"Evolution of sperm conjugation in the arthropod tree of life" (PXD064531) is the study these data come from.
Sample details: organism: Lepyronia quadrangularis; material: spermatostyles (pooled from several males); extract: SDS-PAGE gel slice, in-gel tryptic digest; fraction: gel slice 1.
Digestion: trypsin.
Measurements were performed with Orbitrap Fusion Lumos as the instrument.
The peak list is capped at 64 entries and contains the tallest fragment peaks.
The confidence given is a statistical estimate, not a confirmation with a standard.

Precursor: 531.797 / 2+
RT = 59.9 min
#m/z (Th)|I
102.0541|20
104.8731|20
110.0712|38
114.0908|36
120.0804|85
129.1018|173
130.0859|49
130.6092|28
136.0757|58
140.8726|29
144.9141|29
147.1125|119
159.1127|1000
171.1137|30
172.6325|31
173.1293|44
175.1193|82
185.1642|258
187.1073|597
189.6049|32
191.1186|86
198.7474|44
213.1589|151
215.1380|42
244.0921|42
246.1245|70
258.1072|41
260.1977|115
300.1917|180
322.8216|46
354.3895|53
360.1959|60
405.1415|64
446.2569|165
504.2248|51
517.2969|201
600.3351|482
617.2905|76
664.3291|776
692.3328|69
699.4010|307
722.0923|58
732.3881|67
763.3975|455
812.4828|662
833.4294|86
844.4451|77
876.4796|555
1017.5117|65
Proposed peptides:
#1 SVLVM(ox)AGELK (prob. 99%)
Intensity explained: 81%
Bonds covered: 7 of 9
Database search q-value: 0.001
Protein: Dynein heavy chain hydrolytic ATP-binding dynein motor region domain-containing protein (g.16178, A0A1B6FUW5)
Position in protein: 408-417
Stretches of unproven order: S1-V2, G7-E8
Annotation: 147.1125 = y(1); 260.1977 = y(2); 446.2569 = y(4); 517.2969 = y(5); 664.3291 = y(6); 763.3975 = y(7); 876.4796 = y(8); 187.1073 = b(2); 300.1917 = b(3); 129.1018 = y(1)-H2O; 130.0859 = y(1)-NH3; 600.3351 = y(6)-CH4SO; 699.4010 = y(7)-CH4SO; 812.4828 = y(8)-CH4SO; 159.1127 = a(2); 185.1642 = int VL-CO; 213.1589 = int VL; 258.1072 = int AGE; 360.1959 = int LVM(ox); 405.1415 = int M(ox)AGE; 102.0541 = immonium E